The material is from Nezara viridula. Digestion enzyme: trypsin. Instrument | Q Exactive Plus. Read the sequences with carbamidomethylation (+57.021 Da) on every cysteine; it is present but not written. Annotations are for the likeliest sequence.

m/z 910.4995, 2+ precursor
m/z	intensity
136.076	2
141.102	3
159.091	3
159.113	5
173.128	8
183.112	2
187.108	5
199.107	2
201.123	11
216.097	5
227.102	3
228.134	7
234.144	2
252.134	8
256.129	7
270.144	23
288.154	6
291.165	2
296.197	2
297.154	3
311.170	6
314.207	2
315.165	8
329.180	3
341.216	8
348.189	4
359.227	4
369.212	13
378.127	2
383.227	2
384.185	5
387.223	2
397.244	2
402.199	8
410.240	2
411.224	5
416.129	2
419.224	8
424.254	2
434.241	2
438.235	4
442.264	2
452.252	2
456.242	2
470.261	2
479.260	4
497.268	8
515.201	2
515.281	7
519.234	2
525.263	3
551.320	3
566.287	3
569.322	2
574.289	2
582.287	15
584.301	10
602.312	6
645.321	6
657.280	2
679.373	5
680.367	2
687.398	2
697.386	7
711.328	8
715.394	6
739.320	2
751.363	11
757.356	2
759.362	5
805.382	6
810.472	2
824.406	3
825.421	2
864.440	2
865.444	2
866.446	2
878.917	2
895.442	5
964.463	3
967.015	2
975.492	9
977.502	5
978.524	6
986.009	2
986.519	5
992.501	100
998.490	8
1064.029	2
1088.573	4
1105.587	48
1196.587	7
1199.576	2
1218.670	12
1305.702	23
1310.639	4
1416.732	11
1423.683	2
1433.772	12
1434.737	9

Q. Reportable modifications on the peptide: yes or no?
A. No modification to report.

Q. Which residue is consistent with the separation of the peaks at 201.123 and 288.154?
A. Peak-to-peak difference 87.031; matches serine (S), residue mass 87.032.

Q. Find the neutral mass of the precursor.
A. 1818.984 Da; that is (m/z − 1.00728) times 2.

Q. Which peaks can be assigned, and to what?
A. Y immonium 136.076; internal-SV-CO 159.113; a2+ 173.128; b2-H2O+ 183.112; internal-SV 187.108; b2+ 201.123; internal-QS 216.097; internal-VQ 228.134; y2+ 234.144; b3-H2O+ 270.144; b3+ 288.154; internal-SII-H2O 296.197; internal-SVQ-H2O 297.154; internal-QSI-H2O 311.170; internal-SII 314.207; internal-SVQ 315.165; internal-QSI 329.180; y3+ 348.189; a4+ 359.227; b4-H2O+ 369.212; b4+ 387.223; y4-NH3+ 402.199; internal-PALE 411.224; y4+ 419.224; internal-QSII 442.264; b5-H2O+ 497.268; b5+ 515.281; internal-PALEY 574.289; y5+ 582.287; b6-H2O+ 584.301; b6+ 602.312; internal-PALEYA 645.321; a7+ 687.398; b7-H2O+ 697.386; y6+ 711.328; b7+ 715.394; b8-H2O+ 810.472; y7+ 824.406; y8+ 895.442; y9+ 992.501; y10+ 1105.587; y11+ 1218.670; y12+ 1305.702; y13-NH3+ 1416.732; y13+ 1433.772

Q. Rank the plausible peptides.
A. ISSVQSIIPALEYANSK
Chance of being right: 0.90